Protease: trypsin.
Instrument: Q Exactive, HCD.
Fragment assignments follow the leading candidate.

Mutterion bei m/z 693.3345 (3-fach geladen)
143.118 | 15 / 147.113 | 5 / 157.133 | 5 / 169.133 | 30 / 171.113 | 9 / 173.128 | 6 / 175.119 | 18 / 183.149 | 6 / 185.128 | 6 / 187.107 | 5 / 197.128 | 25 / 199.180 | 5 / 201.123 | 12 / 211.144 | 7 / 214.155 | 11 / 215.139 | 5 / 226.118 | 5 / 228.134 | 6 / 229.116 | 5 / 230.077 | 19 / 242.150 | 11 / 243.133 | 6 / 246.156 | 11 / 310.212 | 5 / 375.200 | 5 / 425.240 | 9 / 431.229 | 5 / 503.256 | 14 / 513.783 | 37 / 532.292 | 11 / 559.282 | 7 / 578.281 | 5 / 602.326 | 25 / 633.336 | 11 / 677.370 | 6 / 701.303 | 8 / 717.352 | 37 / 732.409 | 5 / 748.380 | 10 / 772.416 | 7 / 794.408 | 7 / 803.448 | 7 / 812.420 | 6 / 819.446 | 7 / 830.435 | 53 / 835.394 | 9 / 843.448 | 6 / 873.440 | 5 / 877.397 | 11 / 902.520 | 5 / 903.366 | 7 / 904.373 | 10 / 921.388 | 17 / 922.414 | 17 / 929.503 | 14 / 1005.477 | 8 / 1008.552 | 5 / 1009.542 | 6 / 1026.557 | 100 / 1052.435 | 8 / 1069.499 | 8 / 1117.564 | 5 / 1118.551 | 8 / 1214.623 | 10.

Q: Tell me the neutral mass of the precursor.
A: 2076.982 Da; that is (m/z − 1.00728) times 3.

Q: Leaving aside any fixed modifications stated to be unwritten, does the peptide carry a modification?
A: No reportable modification.

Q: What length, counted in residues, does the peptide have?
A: 19 residues.

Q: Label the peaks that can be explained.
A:
175.119 y1
246.156 y2
375.200 y3
503.256 y4
602.326 y5
717.352 y6
830.435 y7
929.503 y8
1026.557 y9
513.783 y9^2
1214.623 y11
794.408 y14^2
230.077 b2
701.303 b7
921.388 b9
1052.435 b10
812.420 y7-18
1008.552 y9-18
904.373 b9-17
169.133 int. PV-28
183.149 int. PL-28
197.128 int. PV
201.123 int. LD-28
211.144 int. PL
228.134 int. VQ
229.116 int. LD
310.212 int. PVL
425.240 int. PVLD
431.229 int. PLYG

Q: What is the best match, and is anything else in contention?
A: NDSSSPLYGMPVLDVQEAR, 0.99

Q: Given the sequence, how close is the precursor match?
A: The calculated m/z equals 693.3335; accordingly, the error equals +1.5 ppm.

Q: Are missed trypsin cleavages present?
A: The peptide contains none.

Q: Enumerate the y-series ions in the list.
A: y1, y2, y3, y4, y5, y6, y7, y8, y9, y11 and y14.

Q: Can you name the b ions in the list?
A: b2, b7, b9 and b10.